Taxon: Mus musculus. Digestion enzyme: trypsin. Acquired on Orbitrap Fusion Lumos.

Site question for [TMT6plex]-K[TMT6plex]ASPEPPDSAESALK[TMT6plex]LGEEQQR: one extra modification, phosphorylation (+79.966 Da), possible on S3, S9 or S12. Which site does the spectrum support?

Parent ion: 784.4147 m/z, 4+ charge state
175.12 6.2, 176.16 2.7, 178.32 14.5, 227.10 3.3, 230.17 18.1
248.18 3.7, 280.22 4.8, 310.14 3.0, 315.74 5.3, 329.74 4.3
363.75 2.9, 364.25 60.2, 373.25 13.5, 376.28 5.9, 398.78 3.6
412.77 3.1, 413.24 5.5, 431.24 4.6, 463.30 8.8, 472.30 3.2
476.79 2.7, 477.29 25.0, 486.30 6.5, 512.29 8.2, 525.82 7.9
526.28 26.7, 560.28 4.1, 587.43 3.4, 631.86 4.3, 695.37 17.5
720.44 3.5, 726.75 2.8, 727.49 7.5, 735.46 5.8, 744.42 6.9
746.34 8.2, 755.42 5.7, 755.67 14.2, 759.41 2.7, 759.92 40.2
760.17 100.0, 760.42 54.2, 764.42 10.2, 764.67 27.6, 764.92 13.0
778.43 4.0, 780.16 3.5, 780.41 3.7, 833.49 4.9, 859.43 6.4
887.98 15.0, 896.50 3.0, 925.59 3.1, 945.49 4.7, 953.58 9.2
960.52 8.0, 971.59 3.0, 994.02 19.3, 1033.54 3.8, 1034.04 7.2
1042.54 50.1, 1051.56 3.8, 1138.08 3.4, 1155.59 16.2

Placement on S3 fits b5^2 at 526.28, y16^2 at 994.02 and y17^2 at 1042.54; placement on S9 does not. S3 fits b5^2 at 526.28, y16^2 at 994.02 and y17^2 at 1042.54; the alternative, S12, fails to. Site = S3; peptide = [TMT6plex]-K[TMT6plex]AS[Phospho]PEPPDSAESALK[TMT6plex]LGEEQQR.

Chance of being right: 0.99
Assigned peaks:
y1	175.12
internal PE	227.10
cleaved tag	230.17
internal PPD	310.14
b2^2	329.74
b3-H3PO4^2	364.25
b4-H3PO4^2	412.77
b3^2	413.24
y3	431.24
b5-H3PO4^2	477.29
b6-H3PO4^2	525.82
b5^2	526.28
y4	560.28
b1	587.43
b8-H3PO4^2	631.86
y17^3	695.37
b3-H3PO4	727.49
y11^2	744.42
y6	746.34
b15^3	759.41
prec-H3PO4^4	759.92
prec-H3PO4^4 isotope	760.17
prec-H3PO4^4 2nd isotope	760.42
prec-NH3^4	780.16
prec-NH3^4 isotope	780.41
y7	859.43
y14^2	887.98
y15^2	945.49
b5-H3PO4	953.58
y16^2	994.02
y17-NH3^2	1034.04
y17^2	1042.54
b5	1051.56
y19^2	1155.59